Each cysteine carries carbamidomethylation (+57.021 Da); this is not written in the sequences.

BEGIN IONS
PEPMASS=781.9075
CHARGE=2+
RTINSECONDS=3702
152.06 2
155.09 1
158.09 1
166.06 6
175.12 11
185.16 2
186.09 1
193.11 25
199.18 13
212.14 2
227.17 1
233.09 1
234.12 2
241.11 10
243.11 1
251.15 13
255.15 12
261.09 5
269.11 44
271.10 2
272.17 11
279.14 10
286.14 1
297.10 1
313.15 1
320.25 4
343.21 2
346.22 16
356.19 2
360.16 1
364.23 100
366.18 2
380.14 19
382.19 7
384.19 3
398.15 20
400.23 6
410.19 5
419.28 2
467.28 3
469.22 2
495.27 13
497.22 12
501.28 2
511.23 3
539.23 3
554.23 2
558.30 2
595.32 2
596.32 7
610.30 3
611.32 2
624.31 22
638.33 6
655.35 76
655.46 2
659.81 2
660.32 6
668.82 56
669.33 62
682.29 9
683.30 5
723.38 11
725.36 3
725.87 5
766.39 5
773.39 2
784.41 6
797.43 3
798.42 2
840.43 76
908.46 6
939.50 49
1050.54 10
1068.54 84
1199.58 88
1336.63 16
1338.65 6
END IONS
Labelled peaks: 158.09 [y1-NH3], 175.12 [y1], 186.09 [internal-GQ], 199.18 [a2], 227.17 [b2], 233.09 [internal-ME-CO], 241.11 [internal-HM-CO], 251.15 [internal-IH], 255.15 [y2-NH3], 261.09 [internal-ME], 269.11 [internal-HM], 272.17 [y2], 286.14 [internal-EVG], 313.15 [internal-PGTG], 343.21 [y3], 346.22 [b3-H2O], 360.16 [internal-MEV], 364.23 [b3], 380.14 [internal-HME-H2O], 382.19 [internal-IHM], 384.19 [internal-QPGT], 398.15 [internal-HME], 400.23 [y4], 467.28 [a4], 495.27 [b4], 497.22 [internal-HMEV], 501.28 [y5], 511.23 [internal-IHME], 558.30 [y6], 596.32 [a5], 624.31 [b5], 638.33 [y7-NH3], 655.35 [y7], 659.81 [y13-H2O(2+)], 660.32 [y13-NH3(2+)], 668.82 [y13(2+)], 669.33 [y13(2+) M+1], 723.38 [b6], 725.36 [y14(2+)], 766.39 [y8-NH3], 773.39 [prec-NH3(2+)], 840.43 [y9], 908.46 [b8], 939.50 [y10], 1050.54 [y11-H2O], 1068.54 [y11], 1199.58 [y12], 1336.63 [y13]
Top candidate: IIHMEVGQPGTGAPR
Estimated confidence: 0.99
Monoisotopic mass: 1561.8035 Da
Intensity explained: 88%
Taxon: Ruegeria pomeroyi
Measured neutral mass: 1561.800 Da
Order not fixed by the main ion series: G7-Q8

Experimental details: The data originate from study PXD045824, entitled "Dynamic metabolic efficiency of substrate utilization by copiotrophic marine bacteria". Species listed for the study: Alteromonas macleodii and Ruegeria pomeroyi DSS-3. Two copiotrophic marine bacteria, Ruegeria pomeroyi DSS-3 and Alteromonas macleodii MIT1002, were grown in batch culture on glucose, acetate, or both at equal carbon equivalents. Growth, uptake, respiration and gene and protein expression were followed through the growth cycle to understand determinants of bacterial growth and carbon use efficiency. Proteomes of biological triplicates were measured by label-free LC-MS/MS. Cleavage enzyme: trypsin. Measured on Orbitrap Fusion.